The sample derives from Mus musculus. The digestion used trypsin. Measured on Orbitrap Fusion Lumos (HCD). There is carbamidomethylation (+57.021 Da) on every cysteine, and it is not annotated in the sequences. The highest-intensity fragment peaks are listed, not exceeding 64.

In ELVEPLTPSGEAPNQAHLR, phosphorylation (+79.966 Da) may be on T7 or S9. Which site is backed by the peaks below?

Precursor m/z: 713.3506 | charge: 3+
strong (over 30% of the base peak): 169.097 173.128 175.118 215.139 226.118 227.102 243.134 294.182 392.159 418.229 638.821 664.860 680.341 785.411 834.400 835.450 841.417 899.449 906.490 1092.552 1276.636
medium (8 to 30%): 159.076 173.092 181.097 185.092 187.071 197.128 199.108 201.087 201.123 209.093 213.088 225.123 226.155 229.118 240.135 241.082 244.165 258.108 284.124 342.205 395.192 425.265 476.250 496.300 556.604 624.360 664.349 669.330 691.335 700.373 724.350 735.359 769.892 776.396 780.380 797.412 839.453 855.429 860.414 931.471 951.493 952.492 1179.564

Modification site T7, peptide ELVEPLT[+79.9663]PSGEAPNQAHLR. Ion(s) y12^2 at 638.821, y11 at 1179.564 and y12 at 1276.636: match for T7, no match for S9.

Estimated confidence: 0.99
What each peak is: int GE-CO at 159.076, int AP at 169.097, int EA-CO at 173.092, y1 at 175.118, int PS at 185.092, int GE at 187.071, int EP-CO at 199.108, int EA at 201.087, int VE-CO at 201.123, int EP-H2O at 209.093, a2 at 215.139, b2-H2O at 225.123, int EP at 227.102, int VE at 229.118, b2 at 243.134, int GEA at 258.108, b3 at 342.205, int PLT[+79.9663] at 392.159, y7^2 at 418.229, y3 at 425.265, y4 at 496.300, y5 at 624.360, y12^2 at 638.821, y13-H3PO4^2 at 680.341, y15-H3PO4^2 at 785.411, y15^2 at 834.400, y7 at 835.450, y17-H3PO4^2 at 899.449, y8 at 906.490, y10 at 1092.552, y11 at 1179.564, y12 at 1276.636